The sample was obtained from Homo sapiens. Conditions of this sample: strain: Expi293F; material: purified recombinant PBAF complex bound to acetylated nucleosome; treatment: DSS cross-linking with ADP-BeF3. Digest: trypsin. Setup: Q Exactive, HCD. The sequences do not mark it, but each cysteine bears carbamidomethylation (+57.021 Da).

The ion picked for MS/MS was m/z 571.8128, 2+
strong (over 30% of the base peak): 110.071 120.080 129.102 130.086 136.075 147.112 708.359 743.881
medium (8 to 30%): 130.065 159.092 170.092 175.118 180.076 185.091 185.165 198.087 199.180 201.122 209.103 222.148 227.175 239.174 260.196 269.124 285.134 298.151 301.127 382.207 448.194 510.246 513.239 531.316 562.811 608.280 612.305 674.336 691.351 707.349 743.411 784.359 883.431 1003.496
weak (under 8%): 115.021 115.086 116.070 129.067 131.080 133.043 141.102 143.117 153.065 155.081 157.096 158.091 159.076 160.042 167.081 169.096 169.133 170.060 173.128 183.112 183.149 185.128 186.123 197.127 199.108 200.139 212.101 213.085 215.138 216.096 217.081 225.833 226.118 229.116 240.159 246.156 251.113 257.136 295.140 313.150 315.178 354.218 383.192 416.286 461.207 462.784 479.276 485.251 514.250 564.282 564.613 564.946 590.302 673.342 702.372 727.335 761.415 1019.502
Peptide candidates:
#1 QSALMVN[Ammonia-loss]GVLK [leaning]
Assigned peaks: [(147.112, "y1+"), (260.196, "y2+"), (416.286, "y4+"), (743.411, "y7+"), (216.096, "b2+"), (727.335, "b7+"), (784.359, "b8+"), (883.431, "b9+"), (129.102, "y1-H2O+"), (130.086, "y1-NH3+"), (198.087, "b2-H2O+"), (269.124, "b3-H2O+"), (382.207, "b4-H2O+"), (383.192, "b4-NH3+"), (562.811, "precursor-H2O++")]